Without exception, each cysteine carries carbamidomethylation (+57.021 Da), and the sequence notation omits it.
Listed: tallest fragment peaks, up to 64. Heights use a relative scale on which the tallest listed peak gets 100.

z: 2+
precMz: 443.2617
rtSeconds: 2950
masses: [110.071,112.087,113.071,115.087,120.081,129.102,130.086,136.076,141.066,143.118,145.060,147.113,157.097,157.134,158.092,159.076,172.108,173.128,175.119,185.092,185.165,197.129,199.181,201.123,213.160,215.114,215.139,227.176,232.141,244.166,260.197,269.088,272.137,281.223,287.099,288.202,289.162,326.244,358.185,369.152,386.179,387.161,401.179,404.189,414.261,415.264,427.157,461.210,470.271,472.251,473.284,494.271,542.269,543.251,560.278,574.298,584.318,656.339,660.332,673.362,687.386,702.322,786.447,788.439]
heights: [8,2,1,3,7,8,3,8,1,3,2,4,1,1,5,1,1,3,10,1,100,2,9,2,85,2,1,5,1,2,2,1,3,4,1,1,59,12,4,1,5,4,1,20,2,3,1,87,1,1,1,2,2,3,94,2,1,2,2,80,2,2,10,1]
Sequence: VLIVGN(+0.98)GGR
Posterior probability: 99%
Formula: C38H68N12O12
Monoisotopic mass: 884.5080 Da
Mass error: +1.0 ppm
Share of listed intensity explained: 87%
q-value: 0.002
Identified fragments:
a2 185.165
y6 560.278
y5 461.210
b2 213.160
y7 673.362
y3 289.162
y4 404.189
b3 326.244
y1 175.119
y8 786.447
internal LI-CO 199.181
internal VG-CO 129.102
internal LI 227.176
y4-H2O 386.179
y1-NH3 158.092
y4-NH3 387.161
y3-NH3 272.137
y6-NH3 543.251
R-NH3 immonium 112.087
y2-NH3 215.114
y7-NH3 656.339
y2 232.141
internal VG 157.097
internal GN(+0.98)GG 287.099

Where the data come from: Proteolysis: trypsin. Instrument: Orbitrap Exploris 480; fragmentation: HCD.